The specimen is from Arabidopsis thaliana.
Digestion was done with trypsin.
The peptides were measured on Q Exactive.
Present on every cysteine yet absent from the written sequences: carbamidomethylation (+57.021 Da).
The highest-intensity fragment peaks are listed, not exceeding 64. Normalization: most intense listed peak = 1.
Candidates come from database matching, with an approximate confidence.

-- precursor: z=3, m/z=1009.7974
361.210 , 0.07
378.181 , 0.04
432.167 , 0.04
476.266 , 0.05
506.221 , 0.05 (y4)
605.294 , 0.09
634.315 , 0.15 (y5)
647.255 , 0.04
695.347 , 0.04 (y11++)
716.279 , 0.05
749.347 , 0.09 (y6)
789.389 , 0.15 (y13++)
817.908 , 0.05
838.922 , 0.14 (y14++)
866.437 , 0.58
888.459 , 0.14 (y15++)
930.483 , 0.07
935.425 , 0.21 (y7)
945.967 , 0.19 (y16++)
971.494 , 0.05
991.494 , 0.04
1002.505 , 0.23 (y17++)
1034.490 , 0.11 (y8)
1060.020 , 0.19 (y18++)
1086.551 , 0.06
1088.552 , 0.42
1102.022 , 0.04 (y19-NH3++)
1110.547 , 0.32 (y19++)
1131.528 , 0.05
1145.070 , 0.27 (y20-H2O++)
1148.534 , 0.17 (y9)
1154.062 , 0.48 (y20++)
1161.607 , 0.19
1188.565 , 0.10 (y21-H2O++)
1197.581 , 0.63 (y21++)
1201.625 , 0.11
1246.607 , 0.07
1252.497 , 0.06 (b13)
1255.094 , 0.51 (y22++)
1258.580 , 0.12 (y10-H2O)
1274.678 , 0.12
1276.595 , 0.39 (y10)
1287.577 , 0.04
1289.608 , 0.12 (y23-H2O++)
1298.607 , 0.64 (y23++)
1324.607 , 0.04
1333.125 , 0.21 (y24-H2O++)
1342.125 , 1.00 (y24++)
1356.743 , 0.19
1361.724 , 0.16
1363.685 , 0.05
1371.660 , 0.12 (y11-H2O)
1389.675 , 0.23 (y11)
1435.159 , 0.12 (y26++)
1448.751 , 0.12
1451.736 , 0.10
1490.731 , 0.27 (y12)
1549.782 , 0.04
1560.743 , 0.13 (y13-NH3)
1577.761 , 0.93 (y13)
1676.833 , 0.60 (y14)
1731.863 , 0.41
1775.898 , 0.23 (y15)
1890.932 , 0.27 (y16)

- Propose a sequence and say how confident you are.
  ASGESSDSSTDLDVVSTIQNVWDKSEDR
Confidence: 99%
Alternatives: none found

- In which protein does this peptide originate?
  Protein CURVATURE THYLAKOID 1C, chloroplastic (CURT1C, Q9M812), residues 56 to 83 (shared; other genes: 1).

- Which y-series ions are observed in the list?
  y4, y5, y6, y7, y8, y9, y10, y11, y12, y13, y14, y15, y16, y17, y18, y19, y20, y21, y22, y23, y24 and y26.